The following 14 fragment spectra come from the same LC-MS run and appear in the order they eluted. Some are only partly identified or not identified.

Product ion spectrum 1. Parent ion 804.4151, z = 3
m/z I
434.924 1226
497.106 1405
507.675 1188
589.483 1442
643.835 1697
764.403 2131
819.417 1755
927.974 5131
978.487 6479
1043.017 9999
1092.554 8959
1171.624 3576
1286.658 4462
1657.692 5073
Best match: INVETAQQLQN(+0.98)QQDNRGNIVK
Probability: 0.70
Other contenders: INVETAQQLQNQQDN(+0.98)RGNIVK (prob. 0.10); INVETAQQLQNQQDNRGN(+0.98)IVK (prob. 0.10)
Protein: 12S seed storage protein CRB (CRB, P15456)
Position in protein: 223-243
Peak annotations, taking the likeliest candidate:
643.835,y11++
764.403,y13++
819.417,y14-H2O++
927.974,y16++
978.487,y17++
1043.017,y18++
1092.554,y19++
1171.624,y10+
1286.658,y11+

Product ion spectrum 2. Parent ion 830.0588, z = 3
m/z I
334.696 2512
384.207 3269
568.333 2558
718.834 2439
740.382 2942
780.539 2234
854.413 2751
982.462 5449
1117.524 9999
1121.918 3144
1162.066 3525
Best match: VFHLAGN(+0.98)NQQGGFGGSQQQQEQK
Probability: 0.65
Other contenders: VFHLAGNN(+0.98)QQGGFGGSQQQQEQK (prob. 0.20)
Peak annotations, taking the likeliest candidate:
384.207,b3+
568.333,b5+
740.382,b7+
854.413,b8+
982.462,b9+
1117.524,y10+

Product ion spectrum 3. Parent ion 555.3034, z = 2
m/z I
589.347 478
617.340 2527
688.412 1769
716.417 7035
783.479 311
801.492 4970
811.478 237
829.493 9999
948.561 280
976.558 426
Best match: RPYTVVLFD
Probability: 0.99
Chemical formula: C53H80N12O14
Intensity explained: 99%
Bond coverage: 4 of 8
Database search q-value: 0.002
Protein: Chaperone protein ClpC1, chloroplastic (CLPC1, Q9FI56)
Position in protein: 709-717
Cleavage: one end was not made by the enzyme
Peak annotations:
589.347,a5+
617.340,b5+
688.412,a6+
716.417,b6+
801.492,a7+
811.478,b7-H2O+
829.493,b7+
948.561,a8+
976.558,b8+

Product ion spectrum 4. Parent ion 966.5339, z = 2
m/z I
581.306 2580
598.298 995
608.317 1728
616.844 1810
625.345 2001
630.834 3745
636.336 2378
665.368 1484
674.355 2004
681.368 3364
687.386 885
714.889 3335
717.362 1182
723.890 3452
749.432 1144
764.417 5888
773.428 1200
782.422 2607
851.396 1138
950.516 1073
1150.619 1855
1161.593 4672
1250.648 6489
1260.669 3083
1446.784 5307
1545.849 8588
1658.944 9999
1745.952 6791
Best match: IATPVNWKPDQPVVISPA
Probability: 0.90
Chemical formula: C90H142N22O25
Intensity explained: 67%
Bond coverage: 7 of 17
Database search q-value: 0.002
Protein: 1-Cys peroxiredoxin PER1 (PER1, O04005)
Position in protein: 167-184
Cleavage: one end was not made by the enzyme
Peak annotations:
625.345,int PVNWK
636.336,int PDQPVV
674.355,b12++
714.889,b13-H2O++
717.362,y13-NH3++
723.890,b13++
764.417,b7-H2O+
773.428,b14++
782.422,b7+
1250.648,b11+
1446.784,b13+
1545.849,b14+
1658.944,b15+
1745.952,b16+

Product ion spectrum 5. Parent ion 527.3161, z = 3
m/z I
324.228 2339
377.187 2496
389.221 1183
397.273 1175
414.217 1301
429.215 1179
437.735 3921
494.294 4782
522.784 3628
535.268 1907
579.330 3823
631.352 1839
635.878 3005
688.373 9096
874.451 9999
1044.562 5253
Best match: VPLILGIWGGK(+57.02)GQGK
Probability: 0.65
Peak annotations:
324.228,int PLI
389.221,y4+
414.217,int GIWG
429.215,y8-NH3++
437.735,y8++
494.294,y14+++
522.784,y10++
579.330,y11++
631.352,y6+
635.878,y12++
688.373,y7+
874.451,y8+
1044.562,y10+

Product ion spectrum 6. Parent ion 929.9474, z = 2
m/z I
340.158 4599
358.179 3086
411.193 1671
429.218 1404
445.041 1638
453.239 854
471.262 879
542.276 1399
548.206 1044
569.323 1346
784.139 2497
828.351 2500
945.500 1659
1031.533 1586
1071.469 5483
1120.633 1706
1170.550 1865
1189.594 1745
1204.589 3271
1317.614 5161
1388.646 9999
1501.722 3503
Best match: GGGSVIAFVKDPDGYTFE
Probability: 0.90
Chemical formula: C85H123N19O28
Intensity explained: 64%
Bond coverage: 6 of 17
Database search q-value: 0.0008
Cleavage: one end was not made by the enzyme
Peak annotations:
340.158,b5-H2O+
358.179,b5+
453.239,b6-H2O+
471.262,b6+
828.351,y7+
1071.469,y9+
1170.550,y10+
1317.614,y11+
1388.646,y12+
1501.722,y13+

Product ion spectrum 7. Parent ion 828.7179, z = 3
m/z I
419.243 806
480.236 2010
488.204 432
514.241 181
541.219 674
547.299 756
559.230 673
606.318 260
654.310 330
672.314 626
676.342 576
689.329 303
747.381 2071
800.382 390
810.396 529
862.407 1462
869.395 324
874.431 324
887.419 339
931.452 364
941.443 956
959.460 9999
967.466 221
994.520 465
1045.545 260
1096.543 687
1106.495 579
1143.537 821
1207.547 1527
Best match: SAAEEALQSFSGVTM(+15.99)PN(+0.98)AEQPFR
Probability: 0.99
Chemical formula: C106H162N28O39S
Intensity explained: 85%
Bond coverage: 13 of 22
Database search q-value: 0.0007
Peak annotations:
419.243,y3+
480.236,y8++
488.204,b5+
541.219,b6-H2O+
547.299,y4+
559.230,b6+
654.310,b7-H2O+
672.314,b7+
676.342,y5+
747.381,y6+
800.382,b8+
862.407,y7+
869.395,b9-H2O+
887.419,b9+
941.443,y8-H2O+
959.460,y8+
1106.495,y9+
1207.547,y10+

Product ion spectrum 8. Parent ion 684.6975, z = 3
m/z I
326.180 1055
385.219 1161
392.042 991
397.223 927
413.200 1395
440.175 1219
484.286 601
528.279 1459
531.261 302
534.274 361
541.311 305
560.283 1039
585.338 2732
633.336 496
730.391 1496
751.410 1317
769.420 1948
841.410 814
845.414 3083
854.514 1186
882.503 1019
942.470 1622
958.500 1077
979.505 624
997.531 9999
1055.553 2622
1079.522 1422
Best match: RIDVTPSLDPLDGLYIGAH
Probability: 0.99
Chemical formula: C92H146N24O29
Intensity explained: 79%
Bond coverage: 11 of 18
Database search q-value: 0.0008
Cleavage: one end was not made by the enzyme
Peak annotations:
385.219,b3+
397.223,y4+
413.200,int DVTP
484.286,b4+
528.279,y10++
560.283,y5+
585.338,b5+
633.336,y12-H2O++
730.391,y7+
751.410,b7-H2O+
769.420,b7+
845.414,y8+
854.514,a8+
882.503,b8+
958.500,y9+
997.531,b9+
1055.553,y10+

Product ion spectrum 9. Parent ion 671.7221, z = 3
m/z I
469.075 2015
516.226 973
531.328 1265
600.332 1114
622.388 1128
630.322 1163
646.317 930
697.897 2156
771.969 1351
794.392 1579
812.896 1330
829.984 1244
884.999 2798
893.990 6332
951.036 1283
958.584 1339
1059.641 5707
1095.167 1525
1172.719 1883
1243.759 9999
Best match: ILEDEGIAITADKIATLVK
Probability: 0.90
Chemical formula: C90H157N21O30
Intensity explained: 65%
Bond coverage: 6 of 18
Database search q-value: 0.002
Cleavage: one end was not made by the enzyme
Peak annotations:
622.388,y12++
771.969,y15++
884.999,y17-H2O++
893.990,y17++
958.584,y9+
1059.641,y10+
1172.719,y11+
1243.759,y12+

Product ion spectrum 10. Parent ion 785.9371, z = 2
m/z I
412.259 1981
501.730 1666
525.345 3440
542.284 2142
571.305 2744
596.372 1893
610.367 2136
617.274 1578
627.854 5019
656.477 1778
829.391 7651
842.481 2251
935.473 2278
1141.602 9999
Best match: IGLAGLAVM(+15.99)GQNLALN
Probability: 0.75
Peak annotations:
412.259,b5+
525.345,b6+
596.372,b7+
842.481,b9+
1141.602,b12+

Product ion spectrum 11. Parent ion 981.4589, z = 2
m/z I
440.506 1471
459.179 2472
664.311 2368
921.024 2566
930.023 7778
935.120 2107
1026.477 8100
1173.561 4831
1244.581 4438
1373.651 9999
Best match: QFAELEAFSQFSSDLDK
Probability: 0.90
Chemical formula: C88H128N20O31
Intensity explained: 48%
Bond coverage: 4 of 16
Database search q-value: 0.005
Protein: ATP synthase subunit alpha, chloroplastic (atpA, P56757)
Position in protein: 389-405
Cleavage: one end was not made by the enzyme
Peak annotations:
459.179,b4-NH3+
664.311,y6+
1026.477,y9+
1173.561,y10+
1244.581,y11+

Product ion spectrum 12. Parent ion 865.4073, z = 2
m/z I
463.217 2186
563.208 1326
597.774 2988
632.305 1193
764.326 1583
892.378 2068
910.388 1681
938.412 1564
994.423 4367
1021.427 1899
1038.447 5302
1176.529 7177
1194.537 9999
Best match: TVFDFGNEQVGFAEAV
Probability: 0.80
Peak annotations:
463.217,b4+
764.326,b7-NH3+
892.378,b8-H2O+
910.388,b8+
1021.427,b9-NH3+
1038.447,b9+
1176.529,b11-H2O+
1194.537,b11+

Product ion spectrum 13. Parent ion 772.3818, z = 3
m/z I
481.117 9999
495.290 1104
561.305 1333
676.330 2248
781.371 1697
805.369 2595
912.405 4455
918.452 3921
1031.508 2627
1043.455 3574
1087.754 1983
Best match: AHPDVFNMMLQILEDGRLTD
Probability: 0.90
Chemical formula: C100H159N27O32S2
Intensity explained: 56%
Bond coverage: 7 of 19
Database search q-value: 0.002
Cleavage: one end was not made by the enzyme
Peak annotations:
561.305,y5+
676.330,y6+
781.371,b7+
805.369,y7+
912.405,b8+
918.452,y8+
1043.455,b9+

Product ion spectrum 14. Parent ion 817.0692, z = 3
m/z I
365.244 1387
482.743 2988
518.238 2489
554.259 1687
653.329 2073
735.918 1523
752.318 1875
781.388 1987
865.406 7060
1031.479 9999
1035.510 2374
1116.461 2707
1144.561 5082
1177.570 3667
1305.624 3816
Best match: RYTDESLVAAAQLSYQYISDR
Probability: 0.90
Chemical formula: C107H165N29O37
Intensity explained: 86%
Bond coverage: 9 of 20
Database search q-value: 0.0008
Protein: Chaperone protein ClpC1, chloroplastic (CLPC1, Q9FI56)
Position in protein: 459-479
Cleavage: one end was not made by the enzyme
Peak annotations:
482.743,b8++
518.238,b4-H2O+
653.329,y5+
752.318,b6+
781.388,y6+
865.406,b7+
1031.479,y8+
1035.510,b9+
1144.561,y9+
1177.570,b11+
1305.624,b12+

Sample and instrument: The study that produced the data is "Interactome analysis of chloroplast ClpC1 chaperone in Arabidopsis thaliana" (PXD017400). Taxon: Arabidopsis thaliana. The sample: material: rosette leaf, StrepTactin affinity eluate. Protease: trypsin. Instrument: Q Exactive.